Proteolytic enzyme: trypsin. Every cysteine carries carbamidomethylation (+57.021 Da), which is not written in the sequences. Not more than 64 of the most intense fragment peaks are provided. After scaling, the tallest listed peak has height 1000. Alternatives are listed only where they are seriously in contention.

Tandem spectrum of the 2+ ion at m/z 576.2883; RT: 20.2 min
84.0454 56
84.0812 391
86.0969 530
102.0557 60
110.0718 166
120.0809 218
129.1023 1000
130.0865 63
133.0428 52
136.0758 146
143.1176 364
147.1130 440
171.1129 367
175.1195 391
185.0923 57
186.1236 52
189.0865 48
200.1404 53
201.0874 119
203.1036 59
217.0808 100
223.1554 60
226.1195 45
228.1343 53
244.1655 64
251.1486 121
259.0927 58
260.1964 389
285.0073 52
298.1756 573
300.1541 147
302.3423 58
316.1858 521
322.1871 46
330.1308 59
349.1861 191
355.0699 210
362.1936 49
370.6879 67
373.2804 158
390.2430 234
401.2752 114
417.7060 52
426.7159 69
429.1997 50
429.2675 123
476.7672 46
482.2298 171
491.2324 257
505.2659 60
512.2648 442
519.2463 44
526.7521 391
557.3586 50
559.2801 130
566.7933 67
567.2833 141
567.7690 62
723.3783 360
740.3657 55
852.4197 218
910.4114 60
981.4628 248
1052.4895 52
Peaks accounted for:
| m/z | ion |
|---|---|
| 84.0454 | immonium E-H2O |
| 84.0812 | immonium K-NH3 |
| 102.0557 | immonium E |
| 120.0809 | immonium F |
| 143.1176 | a2 |
| 171.1129 | b2 |
| 175.1195 | y1 |
| 300.1541 | b3 |
| 330.1308 | internal AEE |
| 362.1936 | y6++ |
| 390.2430 | y3 |
| 417.7060 | y7-H2O++ |
| 426.7159 | y7++ |
| 429.1997 | b4 |
| 482.2298 | y8-H2O++ |
| 491.2324 | y8++ |
| 505.2659 | y4 |
| 526.7521 | y9++ |
| 559.2801 | y5-NH3 |
| 567.2833 | p-H2O++ |
| 567.7690 | p-NH3++ |
| 723.3783 | y6 |
| 852.4197 | y7 |
| 981.4628 | y8 |
| 1052.4895 | y9 |
What it could be: {"VAEEFADKSR": "near certain"}
Chemical formula: C49H78N14O18; Matched intensity: 41%; Bond coverage: 7 of 9; Observed mass: 1150.562 Da; Stretches of unproven order: F5-A6, K8-S9